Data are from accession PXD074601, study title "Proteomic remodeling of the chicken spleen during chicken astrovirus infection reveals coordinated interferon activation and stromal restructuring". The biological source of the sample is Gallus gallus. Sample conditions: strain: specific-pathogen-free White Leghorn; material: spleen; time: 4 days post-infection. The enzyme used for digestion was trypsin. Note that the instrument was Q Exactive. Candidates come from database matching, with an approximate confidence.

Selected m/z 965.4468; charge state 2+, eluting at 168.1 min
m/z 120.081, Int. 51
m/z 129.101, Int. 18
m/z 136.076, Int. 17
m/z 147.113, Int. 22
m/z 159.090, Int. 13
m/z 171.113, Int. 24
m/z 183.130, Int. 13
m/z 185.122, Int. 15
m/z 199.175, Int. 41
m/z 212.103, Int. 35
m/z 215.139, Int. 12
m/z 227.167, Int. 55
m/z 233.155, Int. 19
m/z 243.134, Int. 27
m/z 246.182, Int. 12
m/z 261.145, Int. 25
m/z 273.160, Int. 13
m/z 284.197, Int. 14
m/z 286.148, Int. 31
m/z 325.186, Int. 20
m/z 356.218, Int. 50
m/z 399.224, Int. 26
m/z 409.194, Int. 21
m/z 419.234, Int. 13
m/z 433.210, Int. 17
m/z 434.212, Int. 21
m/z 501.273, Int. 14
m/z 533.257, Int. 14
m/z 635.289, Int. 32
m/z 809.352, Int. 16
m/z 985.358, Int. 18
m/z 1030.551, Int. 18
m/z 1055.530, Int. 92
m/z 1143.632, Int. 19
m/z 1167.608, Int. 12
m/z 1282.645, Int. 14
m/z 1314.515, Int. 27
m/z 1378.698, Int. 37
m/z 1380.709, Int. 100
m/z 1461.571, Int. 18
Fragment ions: y1 at 147.113, y3 at 409.194, y5 at 635.289, y8 at 985.358, y11 at 1314.515, y12 at 1461.571, b3 at 356.218, y1-H2O at 129.101, imm. F at 120.081
Shortlist:
* LLELFTDLSC[Methylthio]NPEMMK (strong, 90%)
Modifications: methylthio (MMTS) blocking on C10 | Formula: C83H136N18O26S4 | Backbone bonds with an ion: 7 of 15 | Protein match: BRO1 domain-containing protein BROX (BROX, E1BY06) | Species: Gallus gallus | Order taken from the database: L1-E3, T6-L8, S9-N11, P12-E13